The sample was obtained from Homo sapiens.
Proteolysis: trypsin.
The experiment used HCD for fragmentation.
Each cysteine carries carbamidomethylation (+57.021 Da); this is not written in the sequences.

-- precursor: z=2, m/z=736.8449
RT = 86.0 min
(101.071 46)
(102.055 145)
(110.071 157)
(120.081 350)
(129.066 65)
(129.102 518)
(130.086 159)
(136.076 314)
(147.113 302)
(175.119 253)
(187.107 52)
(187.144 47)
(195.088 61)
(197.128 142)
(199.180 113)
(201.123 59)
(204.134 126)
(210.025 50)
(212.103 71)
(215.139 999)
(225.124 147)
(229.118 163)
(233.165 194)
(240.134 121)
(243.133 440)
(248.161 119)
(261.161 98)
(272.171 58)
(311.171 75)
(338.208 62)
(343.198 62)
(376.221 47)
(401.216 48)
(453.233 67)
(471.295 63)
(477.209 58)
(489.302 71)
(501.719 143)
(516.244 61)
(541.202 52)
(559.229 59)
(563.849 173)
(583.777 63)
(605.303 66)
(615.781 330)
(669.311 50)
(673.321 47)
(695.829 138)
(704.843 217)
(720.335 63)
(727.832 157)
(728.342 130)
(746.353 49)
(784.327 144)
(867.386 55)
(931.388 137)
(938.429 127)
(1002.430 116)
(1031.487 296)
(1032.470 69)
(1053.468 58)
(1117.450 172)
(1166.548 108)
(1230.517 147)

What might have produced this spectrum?
EILDAFDKM(ox)CSK
Est. probability: 99%

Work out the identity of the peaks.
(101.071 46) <none>
(102.055 145) <a1>
(110.071 157) <none>
(120.081 350) <F immonium>
(129.066 65) <none>
(129.102 518) <y1-H2O>
(130.086 159) <y1-NH3>
(136.076 314) <none>
(147.113 302) <y1>
(175.119 253) <none>
(187.107 52) <none>
(187.144 47) <none>
(195.088 61) <none>
(197.128 142) <none>
(199.180 113) <none>
(201.123 59) <internal LD-CO>
(204.134 126) <none>
(210.025 50) <none>
(212.103 71) <none>
(215.139 999) <a2>
(225.124 147) <b2-H2O>
(229.118 163) <internal LD>
(233.165 194) <none>
(240.134 121) <none>
(243.133 440) <b2>
(248.161 119) <none>
(261.161 98) <none>
(272.171 58) <none>
(311.171 75) <none>
(338.208 62) <b3-H2O>
(343.198 62) <none>
(376.221 47) <none>
(401.216 48) <none>
(453.233 67) <b4-H2O>
(471.295 63) <none>
(477.209 58) <y4-CH4SO>
(489.302 71) <none>
(501.719 143) <y8^2+>
(516.244 61) <none>
(541.202 52) <y4>
(559.229 59) <y9^2+>
(563.849 173) <none>
(583.777 63) <y10-CH4SO^2+>
(605.303 66) <y5-CH4SO>
(615.781 330) <y10^2+>
(669.311 50) <y5>
(673.321 47) <none>
(695.829 138) <none>
(704.843 217) <none>
(720.335 63) <none>
(727.832 157) <parent-H2O^2+>
(728.342 130) <parent-NH3^2+>
(746.353 49) <none>
(784.327 144) <y6>
(867.386 55) <none>
(931.388 137) <y7>
(938.429 127) <y8-CH4SO>
(1002.430 116) <y8>
(1031.487 296) <none>
(1032.470 69) <none>
(1053.468 58) <none>
(1117.450 172) <y9>
(1166.548 108) <y10-CH4SO>
(1230.517 147) <y10>